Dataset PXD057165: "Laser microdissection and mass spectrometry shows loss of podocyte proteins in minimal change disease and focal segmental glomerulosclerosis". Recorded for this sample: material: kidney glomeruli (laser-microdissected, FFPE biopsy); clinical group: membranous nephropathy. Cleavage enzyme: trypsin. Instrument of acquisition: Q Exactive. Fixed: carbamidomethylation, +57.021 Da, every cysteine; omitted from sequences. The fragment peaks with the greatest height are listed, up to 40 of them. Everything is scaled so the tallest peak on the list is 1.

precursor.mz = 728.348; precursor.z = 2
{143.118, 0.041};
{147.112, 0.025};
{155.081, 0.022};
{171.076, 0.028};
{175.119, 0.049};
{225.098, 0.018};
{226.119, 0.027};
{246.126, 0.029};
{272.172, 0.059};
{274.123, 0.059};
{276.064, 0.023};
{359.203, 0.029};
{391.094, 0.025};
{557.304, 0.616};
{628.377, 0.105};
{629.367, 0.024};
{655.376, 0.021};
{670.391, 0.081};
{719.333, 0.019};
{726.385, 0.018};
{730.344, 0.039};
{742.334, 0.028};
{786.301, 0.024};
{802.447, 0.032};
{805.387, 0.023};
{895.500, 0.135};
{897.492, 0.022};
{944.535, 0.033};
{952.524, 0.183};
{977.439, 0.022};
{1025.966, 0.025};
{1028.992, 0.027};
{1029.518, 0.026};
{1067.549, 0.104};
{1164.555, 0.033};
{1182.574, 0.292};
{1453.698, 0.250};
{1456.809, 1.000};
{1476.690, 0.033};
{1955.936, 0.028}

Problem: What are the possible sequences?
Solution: LCDDGPQLPTSPR - confident

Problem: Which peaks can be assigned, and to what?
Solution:
155.081 int. GP
175.119 y1
226.119 int. PQ
246.126 a2
272.172 y2
274.123 b2
276.064 int. CD
359.203 y3
391.094 int. CDD
557.304 y5
670.391 y6
786.301 b7
895.500 y8
952.524 y9
1067.549 y10
1164.555 y11-H2O
1182.574 y11